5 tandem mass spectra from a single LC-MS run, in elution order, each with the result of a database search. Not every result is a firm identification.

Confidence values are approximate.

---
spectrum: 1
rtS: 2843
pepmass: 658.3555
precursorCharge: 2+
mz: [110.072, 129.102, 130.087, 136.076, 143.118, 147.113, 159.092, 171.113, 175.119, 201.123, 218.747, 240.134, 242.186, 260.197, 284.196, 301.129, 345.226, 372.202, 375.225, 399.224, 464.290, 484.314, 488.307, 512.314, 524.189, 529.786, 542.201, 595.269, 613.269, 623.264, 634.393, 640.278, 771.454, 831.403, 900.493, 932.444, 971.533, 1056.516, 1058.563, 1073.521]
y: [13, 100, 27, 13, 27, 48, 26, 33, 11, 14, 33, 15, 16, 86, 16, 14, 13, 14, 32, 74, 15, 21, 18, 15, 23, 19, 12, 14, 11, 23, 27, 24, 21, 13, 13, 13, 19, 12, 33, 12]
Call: GSISAEHGIGFLK
Certainty: confident
Modified residues: none | Precursor mass error: +2.5 ppm | Stretches of unproven order: G1-I3, G8-I9, G10-F11
Assignments: y1 = 147.113; y2 = 260.197; y4 = 464.290; y6 = 634.393; y7 = 771.454; y8 = 900.493; y9 = 971.533; y10 = 1058.563; y10^2 = 529.786; b11 = 1056.516; y1-H2O = 129.102; y1-NH3 = 130.087; y2-H2O = 242.186; b3-H2O = 240.134; imm(H) = 110.072

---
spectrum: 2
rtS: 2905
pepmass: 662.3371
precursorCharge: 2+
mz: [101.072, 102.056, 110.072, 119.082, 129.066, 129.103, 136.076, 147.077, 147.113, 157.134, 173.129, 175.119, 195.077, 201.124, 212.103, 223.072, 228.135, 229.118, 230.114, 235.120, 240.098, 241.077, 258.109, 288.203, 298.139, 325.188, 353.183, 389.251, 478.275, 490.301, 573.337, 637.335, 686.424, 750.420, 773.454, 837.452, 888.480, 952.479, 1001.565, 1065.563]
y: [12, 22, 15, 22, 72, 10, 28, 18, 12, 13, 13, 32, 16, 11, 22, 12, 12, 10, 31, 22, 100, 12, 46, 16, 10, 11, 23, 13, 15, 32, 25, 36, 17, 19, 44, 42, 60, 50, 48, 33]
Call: unassigned

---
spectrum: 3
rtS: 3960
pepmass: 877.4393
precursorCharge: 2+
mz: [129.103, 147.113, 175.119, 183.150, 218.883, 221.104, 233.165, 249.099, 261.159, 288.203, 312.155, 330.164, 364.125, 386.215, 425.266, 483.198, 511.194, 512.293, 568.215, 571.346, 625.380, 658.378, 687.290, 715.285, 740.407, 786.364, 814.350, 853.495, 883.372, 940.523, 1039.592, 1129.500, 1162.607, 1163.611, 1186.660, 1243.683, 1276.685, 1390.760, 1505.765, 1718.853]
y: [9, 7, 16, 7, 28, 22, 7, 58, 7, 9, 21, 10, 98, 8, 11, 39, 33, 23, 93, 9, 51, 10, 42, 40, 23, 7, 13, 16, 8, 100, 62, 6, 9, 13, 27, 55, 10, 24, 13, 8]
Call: [Gln->pyro-Glu]-QHDFGFVSLDISHIR
Certainty: confident
Modified residues: cyclisation to pyroglutamate on the N-terminus | Precursor mass error: +3.2 ppm | Species: Drosophila melanogaster | Stretches of unproven order: Q1-H2
Assignments: y1 = 175.119; y2 = 288.203; y3 = 425.266; y4 = 512.293; y5 = 625.380; y6 = 740.407; y7 = 853.495; y8 = 940.523; y9 = 1039.592; y10 = 1186.660; y11 = 1243.683; y12 = 1390.760; y13 = 1505.765; b2 = 249.099; b3 = 364.125; b4 = 511.194; b5 = 568.215; b6 = 715.285; b7 = 814.350; b10 = 1129.500; b8-H2O = 883.372; a2 = 221.104; a4 = 483.198; a6 = 687.290

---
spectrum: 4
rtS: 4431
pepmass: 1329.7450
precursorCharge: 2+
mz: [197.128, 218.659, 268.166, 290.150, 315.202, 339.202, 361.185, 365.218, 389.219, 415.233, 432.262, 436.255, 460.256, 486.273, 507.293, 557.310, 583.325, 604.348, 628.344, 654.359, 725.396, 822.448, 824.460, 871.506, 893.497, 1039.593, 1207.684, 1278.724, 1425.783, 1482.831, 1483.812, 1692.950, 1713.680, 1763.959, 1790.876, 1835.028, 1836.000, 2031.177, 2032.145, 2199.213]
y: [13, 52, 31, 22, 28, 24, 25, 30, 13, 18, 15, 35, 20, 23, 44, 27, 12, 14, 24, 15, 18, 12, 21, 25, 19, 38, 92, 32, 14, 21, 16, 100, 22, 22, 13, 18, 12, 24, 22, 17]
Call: VAFAAPAPVAAPLGFAPAPAPVAFAAPAK
Certainty: confident
Modified residues: none | Precursor mass error: +0.8 ppm | Species: Drosophila melanogaster | Stretches of unproven order: V1-A4, P12-L13, P17-A18, P19-A20, P21-A23, F24-A26, P27-K29
Assignments: y3 = 315.202; y6 = 604.348; y9 = 871.506; y11 = 1039.593; y13 = 1207.684; y14 = 1278.724; y15 = 1425.783; y16 = 1482.831; y18 = 1692.950; y20 = 1835.028; y24 = 2199.213; b4 = 389.219; b5 = 460.256; b6 = 557.310; b7 = 628.344; b8 = 725.396; b9 = 824.460; a5 = 432.262; int(PV) = 197.128; int(APV) = 268.166; int(AFA) = 290.150; int(APVA) = 339.202; int(AFAA) = 361.185; int(PAPV) = 365.218; int(PLGF) = 415.233; int(PAPVA) = 436.255; int(PLGFA) = 486.273; int(PAPVAA) = 507.293; int(PLGFAP) = 583.325

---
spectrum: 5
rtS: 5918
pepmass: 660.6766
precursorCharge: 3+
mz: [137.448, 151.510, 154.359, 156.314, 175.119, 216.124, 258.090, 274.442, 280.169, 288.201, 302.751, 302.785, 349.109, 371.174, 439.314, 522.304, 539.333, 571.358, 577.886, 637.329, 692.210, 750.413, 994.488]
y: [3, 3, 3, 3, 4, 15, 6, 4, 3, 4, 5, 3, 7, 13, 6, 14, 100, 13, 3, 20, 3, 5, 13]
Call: IEPC[Carbamidomethyl]IIFIDEIDSFLR
Certainty: fairly confident
Modified residues: carbamidomethylation on C4 | Precursor mass error: +0.3 ppm | Species: Drosophila melanogaster | Stretches of unproven order: I1-I8, D9-E10, S13-F14
Assignments: y1 = 175.119; y2 = 288.201; y4 = 522.304; y5 = 637.329; y6 = 750.413; y8 = 994.488; int(PC[Carbamidomethyl]I) = 371.174

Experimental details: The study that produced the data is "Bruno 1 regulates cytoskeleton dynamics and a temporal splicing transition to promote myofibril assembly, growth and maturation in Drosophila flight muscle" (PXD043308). Derived from Drosophila melanogaster. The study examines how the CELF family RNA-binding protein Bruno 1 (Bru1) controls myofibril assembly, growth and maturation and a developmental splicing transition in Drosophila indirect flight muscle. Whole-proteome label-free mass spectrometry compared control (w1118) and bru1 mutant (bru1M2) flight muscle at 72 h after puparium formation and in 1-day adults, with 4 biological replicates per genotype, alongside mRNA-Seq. Sample conditions: material: flight muscle. Protease: trypsin. The peptide ions were fragmented by HCD; the mass spectrometer was Q Exactive HF.